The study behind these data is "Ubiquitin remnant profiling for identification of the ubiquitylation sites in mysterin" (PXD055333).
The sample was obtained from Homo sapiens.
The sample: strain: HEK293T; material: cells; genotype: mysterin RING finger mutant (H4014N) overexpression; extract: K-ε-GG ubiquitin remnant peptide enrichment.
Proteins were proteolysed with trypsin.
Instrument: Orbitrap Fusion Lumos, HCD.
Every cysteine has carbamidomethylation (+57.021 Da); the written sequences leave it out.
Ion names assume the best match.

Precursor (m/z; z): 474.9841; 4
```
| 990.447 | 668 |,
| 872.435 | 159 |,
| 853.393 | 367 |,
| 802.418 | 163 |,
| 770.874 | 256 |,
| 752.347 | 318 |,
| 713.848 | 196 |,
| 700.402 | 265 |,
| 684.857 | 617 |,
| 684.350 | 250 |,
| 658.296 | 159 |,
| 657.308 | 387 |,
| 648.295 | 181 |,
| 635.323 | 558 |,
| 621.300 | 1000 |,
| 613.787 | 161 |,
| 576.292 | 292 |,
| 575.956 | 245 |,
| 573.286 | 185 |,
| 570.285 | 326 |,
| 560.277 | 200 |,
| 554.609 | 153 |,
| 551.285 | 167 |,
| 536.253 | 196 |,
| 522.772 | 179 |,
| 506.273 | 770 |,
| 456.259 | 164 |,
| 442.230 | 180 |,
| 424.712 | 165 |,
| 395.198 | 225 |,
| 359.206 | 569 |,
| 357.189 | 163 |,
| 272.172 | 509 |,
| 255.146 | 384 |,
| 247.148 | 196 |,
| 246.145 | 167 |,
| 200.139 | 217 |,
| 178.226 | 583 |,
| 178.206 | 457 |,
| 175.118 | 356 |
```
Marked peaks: 621.300 y5; 506.273 y4; 990.447 y8; 359.206 y3; 272.172 y2; 657.308 y11++; 255.146 y2-NH3; 853.393 y7; 175.118 y1; 752.347 y6; 770.874 y13++; 536.253 y9-H2O++; 713.848 y12++; 648.295 y11-H2O++; 522.772 b8++; 357.189 b2; 613.787 y10++
Assignment: NK(+114.04)NISHVHTMDFSPR
Confidence: 0.99
Calculated monoisotopic mass: 1895.9061 Da | Mass error: +0.6 ppm | Matched intensity: 52% | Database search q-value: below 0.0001 | Protein match: U3 small nucleolar RNA-associated protein 18 homolog (UTP18, Q9Y5J1) | Protein positions: 518-532 | Organism: Homo sapiens | Measured neutral mass: 1895.907 Da | Stretches of unproven order: N1-K2, H6-V7